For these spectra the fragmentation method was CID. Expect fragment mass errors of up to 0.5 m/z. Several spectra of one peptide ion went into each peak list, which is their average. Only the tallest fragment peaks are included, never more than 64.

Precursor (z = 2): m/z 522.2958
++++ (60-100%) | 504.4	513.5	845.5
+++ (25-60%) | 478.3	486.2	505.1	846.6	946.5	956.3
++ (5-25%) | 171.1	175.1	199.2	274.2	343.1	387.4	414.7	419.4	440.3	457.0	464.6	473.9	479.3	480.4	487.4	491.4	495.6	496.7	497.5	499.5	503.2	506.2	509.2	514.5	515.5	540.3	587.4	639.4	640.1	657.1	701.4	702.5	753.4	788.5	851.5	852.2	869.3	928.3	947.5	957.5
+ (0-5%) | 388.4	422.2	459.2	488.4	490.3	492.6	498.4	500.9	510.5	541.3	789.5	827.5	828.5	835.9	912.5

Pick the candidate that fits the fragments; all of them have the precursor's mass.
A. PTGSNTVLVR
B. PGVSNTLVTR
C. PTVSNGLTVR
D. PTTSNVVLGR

A, PTGSNTVLVR. b and y ions matched: 15 for A, 5 for B, 9 for C and 9 for D.

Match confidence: confident
Fragment matches: 845.5 -> y8+; 513.5 -> precursor-H2O++; 846.6 -> y8+ iso1; 946.5 -> y9+; 486.2 -> y4+; 947.5 -> y9+ iso1; 587.4 -> y5+; 701.4 -> y6+; 387.4 -> y3+; 175.1 -> y1+; 199.2 -> b2+; 639.4 -> b7-H2O+; 540.3 -> b6-H2O+; 487.4 -> y4+ iso1; 171.1 -> a2+; 473.9 -> y9++; 788.5 -> y7+; 702.5 -> y6+ iso1; 274.2 -> y2+; 851.5 -> b9-H2O+; 343.1 -> b4+; 753.4 -> b8-NH3+; 828.5 -> y8-NH3+; 827.5 -> y8-H2O+; 388.4 -> y3+ iso1; 789.5 -> y7+ iso1